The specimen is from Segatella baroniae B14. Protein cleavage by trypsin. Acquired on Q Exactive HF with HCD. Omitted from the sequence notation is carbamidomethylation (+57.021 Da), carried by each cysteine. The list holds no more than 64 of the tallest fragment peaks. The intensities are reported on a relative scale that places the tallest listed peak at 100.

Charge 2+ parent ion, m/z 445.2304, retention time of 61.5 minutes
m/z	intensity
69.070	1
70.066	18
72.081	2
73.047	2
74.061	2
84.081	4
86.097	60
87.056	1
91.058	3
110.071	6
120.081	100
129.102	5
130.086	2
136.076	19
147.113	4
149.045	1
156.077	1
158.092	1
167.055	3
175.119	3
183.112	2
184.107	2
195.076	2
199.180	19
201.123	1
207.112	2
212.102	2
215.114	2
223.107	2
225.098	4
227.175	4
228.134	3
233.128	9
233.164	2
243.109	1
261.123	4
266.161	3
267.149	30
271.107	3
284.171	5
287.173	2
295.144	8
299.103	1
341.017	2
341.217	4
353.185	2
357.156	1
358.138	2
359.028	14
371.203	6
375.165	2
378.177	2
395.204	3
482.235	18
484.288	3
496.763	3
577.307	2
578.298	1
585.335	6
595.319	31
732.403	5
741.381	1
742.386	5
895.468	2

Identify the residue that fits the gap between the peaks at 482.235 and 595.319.
For a gap of 113.084, the match is leucine or isoleucine (L/I), with residue mass 113.084.

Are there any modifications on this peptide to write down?
Negative.

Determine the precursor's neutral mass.
Result 888.446 Da; calc: (m/z − 1.00728) × 2.

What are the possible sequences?
FFLSYGR
Match confidence: 99%

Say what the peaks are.
120.081  imm F
86.097  imm L/I
595.319  y5
267.149  a2
136.076  imm Y
482.235  y4
295.144  b2
742.386  y6
175.119  y1
395.204  y3
215.114  y2-17
378.177  y3-17
183.112  internal LS-18
577.307  y5-18
158.092  y1-17
578.298  y5-17
201.123  internal LS

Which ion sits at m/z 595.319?
The ion y5 gives the peak at m/z 595.319; it corresponds to the last 5 residues (LSYGR), charge 1+.

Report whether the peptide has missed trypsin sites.
The peptide contains none.

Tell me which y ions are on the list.
y1, y3, y4, y5 and y6.

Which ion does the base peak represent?
m/z 120.081 represents imm F, namely the immonium ion of phenylalanine.